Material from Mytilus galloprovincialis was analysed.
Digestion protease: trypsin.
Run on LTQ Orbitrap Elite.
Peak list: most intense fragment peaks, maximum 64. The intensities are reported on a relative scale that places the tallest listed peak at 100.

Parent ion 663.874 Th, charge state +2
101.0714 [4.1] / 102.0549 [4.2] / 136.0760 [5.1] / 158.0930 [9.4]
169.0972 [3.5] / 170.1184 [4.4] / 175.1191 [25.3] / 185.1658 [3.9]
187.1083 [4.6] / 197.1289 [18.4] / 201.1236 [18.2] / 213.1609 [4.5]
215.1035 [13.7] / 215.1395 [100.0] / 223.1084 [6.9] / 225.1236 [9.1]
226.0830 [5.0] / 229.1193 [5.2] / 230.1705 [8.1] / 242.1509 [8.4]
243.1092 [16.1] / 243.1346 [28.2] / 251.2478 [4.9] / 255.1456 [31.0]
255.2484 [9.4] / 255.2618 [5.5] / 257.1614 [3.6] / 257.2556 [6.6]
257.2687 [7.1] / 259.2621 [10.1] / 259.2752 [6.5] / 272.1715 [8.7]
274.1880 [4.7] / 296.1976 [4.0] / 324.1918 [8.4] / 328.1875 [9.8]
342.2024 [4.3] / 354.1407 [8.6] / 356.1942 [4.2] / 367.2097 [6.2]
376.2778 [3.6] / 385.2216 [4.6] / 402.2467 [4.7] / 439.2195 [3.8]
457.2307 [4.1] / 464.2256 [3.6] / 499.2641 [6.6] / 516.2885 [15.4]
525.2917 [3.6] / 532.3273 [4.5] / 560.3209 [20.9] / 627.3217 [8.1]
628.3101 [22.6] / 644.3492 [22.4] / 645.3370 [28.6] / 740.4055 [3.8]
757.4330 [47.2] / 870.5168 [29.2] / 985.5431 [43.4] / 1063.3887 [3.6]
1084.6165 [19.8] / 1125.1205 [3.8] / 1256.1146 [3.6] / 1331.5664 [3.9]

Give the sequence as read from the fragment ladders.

The precursor at m/z 663.874 with charge 2+ has a neutral mass of 1325.733 Da.

y ions, from the C-terminus, starting at water plus a proton (19.018):
y1 175.1191: +156.1013 = R
y2 274.1880: +99.0689 = V
y3 402.2467: +128.0587 = Q
y4 516.2885: +114.0418 = N
y5 644.3492: +128.0607 = Q
y6 757.4330: +113.0838 = L/I
y7 870.5168: +113.0838 = L/I
y8 985.5431: +115.0263 = D
y9 1084.6165: +99.0734 = V
Gap from the last y ion to MH+: 242.12 = a gap that may be E + L/I (this step gives no order)

Beginning at a proton (1.007), read the b ions from the N-terminus:
b2 243.1346: +242.1273 = a gap that may be E + L/I (this step gives no order)
b3 342.2024: +99.0678 = V
b4 457.2307: +115.0283 = D

Combined: <gap 242.1273>VDLLQNQVR. These steps give only the mass of each gap. L stands for leucine or isoleucine, which have the same mass.

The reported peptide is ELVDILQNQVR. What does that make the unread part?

- EL: calculated 242.127, observed 242.1273
Peptide mass: 1325.730 Da (calculated).

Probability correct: 99%
Marked peaks: 101.0714 (immonium Q); 102.0549 (a1); 158.0930 (y1-NH3); 175.1191 (y1); 185.1658 (int(LV-CO)); 187.1083 (int(VD-CO)); 201.1236 (int(DI-CO)); 213.1609 (int(LV)); 215.1035 (int(VD)); 215.1395 (a2); 225.1236 (b2-H2O); 229.1193 (int(DI)); 242.1509 (int(LQ)); 243.1092 (int(QN)); 243.1346 (b2); 257.1614 (y2-NH3); 274.1880 (y2); 324.1918 (b3-H2O); 328.1875 (int(LVD)); 342.2024 (b3); 356.1942 (int(LQN)); 385.2216 (y3-NH3); 402.2467 (y3); 439.2195 (b4-H2O); 457.2307 (b4); 499.2641 (y4-NH3); 516.2885 (y4); 627.3217 (y5-NH3); 644.3492 (y5); 740.4055 (y6-NH3); 757.4330 (y6); 870.5168 (y7); 985.5431 (y8); 1084.6165 (y9)